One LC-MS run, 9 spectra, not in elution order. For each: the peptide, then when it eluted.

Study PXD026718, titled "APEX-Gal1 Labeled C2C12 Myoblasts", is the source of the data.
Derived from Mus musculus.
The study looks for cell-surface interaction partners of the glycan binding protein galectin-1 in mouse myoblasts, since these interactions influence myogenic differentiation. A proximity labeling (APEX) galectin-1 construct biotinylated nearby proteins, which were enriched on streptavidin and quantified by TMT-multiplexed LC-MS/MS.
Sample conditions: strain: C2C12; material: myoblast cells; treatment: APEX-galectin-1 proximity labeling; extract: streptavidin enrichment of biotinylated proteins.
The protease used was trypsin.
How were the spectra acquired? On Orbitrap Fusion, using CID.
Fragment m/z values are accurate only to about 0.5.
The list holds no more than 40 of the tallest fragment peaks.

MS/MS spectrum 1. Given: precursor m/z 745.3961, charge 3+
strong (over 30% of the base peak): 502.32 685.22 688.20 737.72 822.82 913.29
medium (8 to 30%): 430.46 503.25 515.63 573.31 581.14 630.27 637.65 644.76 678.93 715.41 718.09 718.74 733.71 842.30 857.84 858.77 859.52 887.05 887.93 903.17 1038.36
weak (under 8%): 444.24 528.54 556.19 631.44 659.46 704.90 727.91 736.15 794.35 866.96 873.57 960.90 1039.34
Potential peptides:
1) EANM[Oxidation]EGIVTIMGLK[TMT6plex]PETR (near certain, 99%)
Explained peaks: 430.46 y5(2+) | 444.24 b4-H2O | 502.32 y4 | 503.25 y4 isotope | 515.63 y7(2+) | 573.31 b5-H2O | 581.14 y8(2+) | 630.27 b6-H2O | 631.44 b6-H2O isotope | 637.65 y9(2+) | 678.93 y16(3+) or y10-H2O(2+) | 688.20 y10(2+) or b13(2+) | 737.72 y11(2+) | 794.35 y12(2+) | 822.82 y13(2+) | 866.96 b14(2+) | 887.05 y14(2+) | 960.90 y15(2+)
Retention time: 124.5 min

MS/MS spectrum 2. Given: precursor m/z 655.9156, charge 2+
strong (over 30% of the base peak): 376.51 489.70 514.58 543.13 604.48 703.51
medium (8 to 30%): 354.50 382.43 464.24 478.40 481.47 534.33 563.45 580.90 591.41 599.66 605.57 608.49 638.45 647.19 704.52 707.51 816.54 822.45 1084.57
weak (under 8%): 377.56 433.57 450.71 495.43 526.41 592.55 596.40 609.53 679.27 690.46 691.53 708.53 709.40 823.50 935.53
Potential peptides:
1) LLGPNIVDLK[TMT6plex] (near certain, 99%)
Explained peaks: 376.51 y1 | 377.56 y1 isotope | 478.40 b5-NH3 | 489.70 y2 | 495.43 b5 | 514.58 y7(2+) | 543.13 y8(2+) | 591.41 b6-NH3 | 592.55 b6-NH3 isotope | 599.66 y9(2+) | 604.48 y3 | 605.57 y3 isotope | 608.49 b6 | 609.53 b6 isotope | 647.19 p-H2O(2+) | 690.46 b7-NH3 | 691.53 b7-NH3 isotope | 703.51 y4 | 704.52 y4 isotope | 707.51 b7 | 708.53 b7 isotope | 816.54 y5 | 822.45 b8 | 823.50 b8 isotope | 935.53 b9 | 1084.57 y8
Retention time: 131.8 min

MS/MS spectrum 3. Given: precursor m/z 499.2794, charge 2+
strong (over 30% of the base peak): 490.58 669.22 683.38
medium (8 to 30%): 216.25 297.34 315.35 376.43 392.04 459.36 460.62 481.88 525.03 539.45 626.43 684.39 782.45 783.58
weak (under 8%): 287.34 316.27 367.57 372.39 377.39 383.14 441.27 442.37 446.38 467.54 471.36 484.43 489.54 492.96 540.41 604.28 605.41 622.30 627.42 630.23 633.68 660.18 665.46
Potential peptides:
1) NTVGSYK[TMT6plex] (near certain, 99%)
Explained peaks: 216.25 b2 | 287.34 a3 | 297.34 b3-H2O | 315.35 b3 | 372.39 b4 | 376.43 y1 | 377.39 y1 isotope | 392.04 y5(2+) | 441.27 b5-H2O | 459.36 b5 | 490.58 p-H2O(2+) | 539.45 y2 | 540.41 y2 isotope | 604.28 b6-H2O | 622.30 b6 | 626.43 y3 | 627.42 y3 isotope | 665.46 y4-H2O | 683.38 y4 | 684.39 y4 isotope | 782.45 y5 | 783.58 y5 isotope
Retention time: 53.5 min

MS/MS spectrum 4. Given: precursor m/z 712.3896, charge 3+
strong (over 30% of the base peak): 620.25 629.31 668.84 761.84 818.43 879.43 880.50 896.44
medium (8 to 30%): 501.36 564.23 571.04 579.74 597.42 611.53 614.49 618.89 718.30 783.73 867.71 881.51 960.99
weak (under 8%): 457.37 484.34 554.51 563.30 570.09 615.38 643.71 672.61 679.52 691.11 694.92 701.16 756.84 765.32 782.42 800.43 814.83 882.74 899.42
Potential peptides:
1) TNEGVLSVVK[TMT6plex]PLDYESR (near certain, 99%)
Explained peaks: 484.34 b5-NH3 | 501.36 b5 | 554.51 y4 | 597.42 b6-NH3 | 614.49 b6 | 615.38 b6 isotope | 618.89 y8(2+) | 629.31 b10(2+) | 668.84 y9(2+) | 718.30 y10(2+) | 761.84 y11(2+) | 800.43 b8 | 818.43 y12(2+) | 867.71 y13(2+) | 879.43 y7 | 880.50 y7 isotope | 896.44 y14(2+) | 899.42 b9 | 960.99 y15(2+)
Retention time: 120.2 min

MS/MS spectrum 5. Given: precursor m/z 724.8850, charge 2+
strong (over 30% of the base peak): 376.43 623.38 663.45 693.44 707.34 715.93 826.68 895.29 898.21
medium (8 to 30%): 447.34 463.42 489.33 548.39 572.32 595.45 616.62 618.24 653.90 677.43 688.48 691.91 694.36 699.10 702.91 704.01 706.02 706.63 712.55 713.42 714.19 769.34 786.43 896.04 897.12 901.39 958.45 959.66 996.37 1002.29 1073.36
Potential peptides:
1) AAYFGIYDTAK[TMT6plex] (near certain, 99%)
Explained peaks: 376.43 y1 | 447.34 y2 | 548.39 y3 | 572.32 y8(2+) | 623.38 b6 | 653.90 y9(2+) | 663.45 y4 | 715.93 p-H2O(2+) | 786.43 b7 | 826.68 y5 | 901.39 b8
Retention time: 115.6 min

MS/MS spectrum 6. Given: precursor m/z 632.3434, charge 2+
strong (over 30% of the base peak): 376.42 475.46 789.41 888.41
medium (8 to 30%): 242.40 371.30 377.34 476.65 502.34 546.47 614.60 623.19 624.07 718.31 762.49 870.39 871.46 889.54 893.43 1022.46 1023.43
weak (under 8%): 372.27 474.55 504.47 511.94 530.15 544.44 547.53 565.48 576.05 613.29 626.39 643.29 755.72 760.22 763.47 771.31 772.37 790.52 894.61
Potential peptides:
1) LQEMESAVK[TMT6plex] (near certain, 99%)
Explained peaks: 242.40 b2 | 371.30 b3 | 376.42 y1 | 377.34 y1 isotope | 475.46 y2 | 476.65 y2 isotope | 502.34 b4 | 511.94 y7(2+) | 546.47 y3 | 547.53 y3 isotope | 576.05 y8(2+) | 613.29 b5-H2O | 623.19 p-H2O(2+) | 718.31 b6 | 762.49 y5 | 763.47 y5 isotope | 771.31 b7-H2O | 789.41 b7 | 790.52 b7 isotope | 870.39 b8-H2O | 888.41 b8 | 889.54 b8 isotope | 893.43 y6 | 894.61 y6 isotope | 1022.46 y7 | 1023.43 y7 isotope
Retention time: 73.9 min

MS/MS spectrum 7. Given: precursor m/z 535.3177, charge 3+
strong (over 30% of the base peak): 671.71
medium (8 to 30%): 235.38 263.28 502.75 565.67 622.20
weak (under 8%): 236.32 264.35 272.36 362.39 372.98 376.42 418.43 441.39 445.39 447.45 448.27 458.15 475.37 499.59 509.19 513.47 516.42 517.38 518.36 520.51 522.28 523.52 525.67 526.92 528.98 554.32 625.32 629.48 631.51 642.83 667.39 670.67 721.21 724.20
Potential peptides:
1) YVVISQGLDK[TMT6plex]PR (near certain, 99%)
Explained peaks: 235.38 a2 | 263.28 b2 | 362.39 b3 | 475.37 b4 | 565.67 y8(2+) | 622.20 y9(2+) | 629.48 y3 | 671.71 y10(2+) | 721.21 y11(2+)
Retention time: 87.4 min

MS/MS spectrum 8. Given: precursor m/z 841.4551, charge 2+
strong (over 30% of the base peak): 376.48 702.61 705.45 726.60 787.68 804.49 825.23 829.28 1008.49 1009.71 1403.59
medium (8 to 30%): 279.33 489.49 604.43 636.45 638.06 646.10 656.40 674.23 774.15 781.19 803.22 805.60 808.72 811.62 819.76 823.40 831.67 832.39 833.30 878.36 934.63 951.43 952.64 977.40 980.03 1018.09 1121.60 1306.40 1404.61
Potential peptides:
1) TEC[Carbamidomethyl]GLLGFVTDLK[TMT6plex] (near certain, 99%)
Explained peaks: 376.48 y1 | 489.49 y2 | 604.43 y3 | 656.40 b6-H2O | 674.23 b6 | 705.45 y4 | 726.60 y11(2+) | 804.49 y5 | 805.60 y5 isotope | 832.39 p-H2O(2+) | 833.30 p-NH3(2+) | 878.36 b8 | 951.43 y6 | 977.40 b9 | 1008.49 y7 | 1121.60 y8 | 1306.40 b12
Retention time: 162.5 min

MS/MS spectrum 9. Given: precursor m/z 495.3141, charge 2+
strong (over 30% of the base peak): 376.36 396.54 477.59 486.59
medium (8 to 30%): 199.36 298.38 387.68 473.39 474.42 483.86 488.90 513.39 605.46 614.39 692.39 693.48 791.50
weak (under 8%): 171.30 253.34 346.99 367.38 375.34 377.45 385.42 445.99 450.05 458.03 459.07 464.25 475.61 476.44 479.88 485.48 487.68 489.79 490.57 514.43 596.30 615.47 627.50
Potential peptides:
1) VVVSQTK[TMT6plex] (near certain, 99%)
Explained peaks: 171.30 a2 | 199.36 b2 | 298.38 b3 | 346.99 y4(2+) | 367.38 b4-H2O | 376.36 y1 | 377.45 y1 isotope | 385.42 b4 | 396.54 y5(2+) | 445.99 y6(2+) | 477.59 y2 | 485.48 a5 | 486.59 p-H2O(2+) | 513.39 b5 | 514.43 b5 isotope | 596.30 b6-H2O | 605.46 y3 | 614.39 b6 | 615.47 b6 isotope | 692.39 y4 | 693.48 y4 isotope | 791.50 y5
Retention time: 51.4 min